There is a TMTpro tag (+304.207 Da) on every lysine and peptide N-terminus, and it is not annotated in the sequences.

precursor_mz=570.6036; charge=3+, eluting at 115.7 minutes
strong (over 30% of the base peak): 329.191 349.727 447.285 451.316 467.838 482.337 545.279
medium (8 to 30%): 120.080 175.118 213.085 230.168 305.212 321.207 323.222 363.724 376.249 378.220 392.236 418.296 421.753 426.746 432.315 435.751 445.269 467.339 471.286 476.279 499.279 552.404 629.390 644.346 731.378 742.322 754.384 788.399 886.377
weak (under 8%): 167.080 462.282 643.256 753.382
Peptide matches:
#1 AALS[Phospho]PGSVFS[Phospho]PGR: high, 95%
Elemental formula: C63[13C]7H115N17[15N]2O26P2 | Explained intensity: 35% | Bond coverage: 7 of 12 | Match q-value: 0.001 | Observed mass: 1708.789 Da | Stretches of unproven order: L3-P5, G6-S7, F9-S10, P11-G12
Fragment ions:
ion	m/z
imm. F	120.080
y(1)	175.118
tag ion	305.212
y(3)	329.191
b(1)	376.249
b(2)	447.285
y(5)-H3PO4	545.279
b(4)-H3PO4	629.390
y(5)	643.256
y(6)-H3PO4	644.346
y(7)-H3PO4	731.378
y(6)	742.322
y(8)-H3PO4	788.399
y(8)	886.377

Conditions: Enzyme used for proteolysis: trypsin. Peptides were fragmented with HCD.